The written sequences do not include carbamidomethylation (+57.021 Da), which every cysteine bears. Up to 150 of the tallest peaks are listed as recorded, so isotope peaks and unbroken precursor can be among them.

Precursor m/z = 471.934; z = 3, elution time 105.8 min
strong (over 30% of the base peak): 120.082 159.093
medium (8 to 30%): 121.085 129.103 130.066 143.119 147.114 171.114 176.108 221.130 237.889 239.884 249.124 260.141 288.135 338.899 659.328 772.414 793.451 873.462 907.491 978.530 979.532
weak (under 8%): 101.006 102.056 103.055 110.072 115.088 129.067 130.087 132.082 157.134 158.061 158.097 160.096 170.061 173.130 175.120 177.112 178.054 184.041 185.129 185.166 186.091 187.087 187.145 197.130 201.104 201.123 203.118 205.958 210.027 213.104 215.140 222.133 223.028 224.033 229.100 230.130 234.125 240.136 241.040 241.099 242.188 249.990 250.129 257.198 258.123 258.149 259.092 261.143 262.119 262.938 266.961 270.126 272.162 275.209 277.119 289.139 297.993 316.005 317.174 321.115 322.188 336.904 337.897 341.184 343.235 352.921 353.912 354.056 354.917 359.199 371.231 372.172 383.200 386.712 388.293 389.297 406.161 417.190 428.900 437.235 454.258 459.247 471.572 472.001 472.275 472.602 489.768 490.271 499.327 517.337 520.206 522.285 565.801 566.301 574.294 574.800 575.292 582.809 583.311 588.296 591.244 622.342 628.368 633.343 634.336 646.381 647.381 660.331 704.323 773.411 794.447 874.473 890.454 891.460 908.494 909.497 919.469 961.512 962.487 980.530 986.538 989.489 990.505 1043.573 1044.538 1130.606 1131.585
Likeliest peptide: VALSGLTIAEHFR
Confidence: 0.99
Monoisotopic mass: 1412.7776 Da
Explained intensity: 33%
Bond coverage: 11 of 12
Peak assignments: 175.12 y1, 322.19 y2, 459.25 y3, 230.13 y3++, 588.30 y4, 659.33 y5, 772.41 y6, 386.71 y6++, 873.46 y7, 437.24 y7++, 986.54 y8, 1043.57 y9, 522.29 y9++, 1130.61 y10, 565.80 y10++, 622.34 y11++, 171.11 b2, 371.23 b4, 143.12 a2, 343.24 a4, 272.16 internal-ALS, 102.06 immonium E, 110.07 immonium H, 120.08 immonium F, 121.09 immonium F 13C, 566.30 y10++ 13C, 660.33 y5 13C, 773.41 y6 13C, 874.47 y7 13C
Likely also present: FTWANFEELKK (3+), giving 147.11 y1, 249.12 b2, 275.21 y2, 388.29 y3, 517.34 y4, 646.38 y5, 793.45 y6, 907.49 y7, 978.53 y8

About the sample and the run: Enzyme: trypsin. The instrument used was Q Exactive.